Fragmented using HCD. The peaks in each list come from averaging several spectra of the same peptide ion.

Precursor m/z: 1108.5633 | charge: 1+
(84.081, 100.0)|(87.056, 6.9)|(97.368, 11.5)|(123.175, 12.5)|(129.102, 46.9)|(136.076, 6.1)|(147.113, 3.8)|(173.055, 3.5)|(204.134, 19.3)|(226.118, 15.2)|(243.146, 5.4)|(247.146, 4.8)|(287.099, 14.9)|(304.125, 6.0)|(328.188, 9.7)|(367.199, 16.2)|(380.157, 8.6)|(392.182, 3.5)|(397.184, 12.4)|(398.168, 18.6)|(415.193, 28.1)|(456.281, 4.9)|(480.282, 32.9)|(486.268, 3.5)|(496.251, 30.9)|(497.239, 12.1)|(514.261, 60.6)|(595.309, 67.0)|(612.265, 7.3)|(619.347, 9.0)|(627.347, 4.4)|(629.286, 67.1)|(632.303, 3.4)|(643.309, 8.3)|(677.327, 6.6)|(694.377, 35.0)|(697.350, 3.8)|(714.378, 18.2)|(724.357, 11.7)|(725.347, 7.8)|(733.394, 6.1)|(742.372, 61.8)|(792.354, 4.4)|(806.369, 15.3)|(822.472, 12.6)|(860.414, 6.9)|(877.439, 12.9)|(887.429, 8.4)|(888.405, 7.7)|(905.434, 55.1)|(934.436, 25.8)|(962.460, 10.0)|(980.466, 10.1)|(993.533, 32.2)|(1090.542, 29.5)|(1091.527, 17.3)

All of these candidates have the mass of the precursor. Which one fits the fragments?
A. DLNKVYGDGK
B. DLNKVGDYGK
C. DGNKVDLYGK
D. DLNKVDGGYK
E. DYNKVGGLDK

Option C. In terms of matched b and y ions, the counts are 6 for A, 8 for B, 16 for C, 5 for D and 4 for E.

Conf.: high, 99%
Ions assigned: {"immonium K-NH3": 84.081, "immonium N": 87.056, "y1-H2O": 129.102, "immonium Y": 136.076, "y1": 147.113, "b2": 173.055, "y2": 204.134, "int(NK)": 243.146, "b3": 287.099, "int(VDL)": 328.188, "y3": 367.199, "int(DLY)": 392.182, "b4": 415.193, "int(KVDL)": 456.281, "y4": 480.282, "a5": 486.268, "b5-H2O": 496.251, "b5-NH3": 497.239, "b5": 514.261, "y5": 595.309, "b6-NH3": 612.265, "b6": 629.286, "y6": 694.377, "a7": 714.378, "b7-H2O": 724.357, "b7-NH3": 725.347, "b7": 742.372, "y7": 822.472, "a8": 877.439, "b8-H2O": 887.429, "b8-NH3": 888.405, "b8": 905.434, "b9": 962.460, "y9": 993.533, "parent-H2O": 1090.542, "parent-NH3": 1091.527}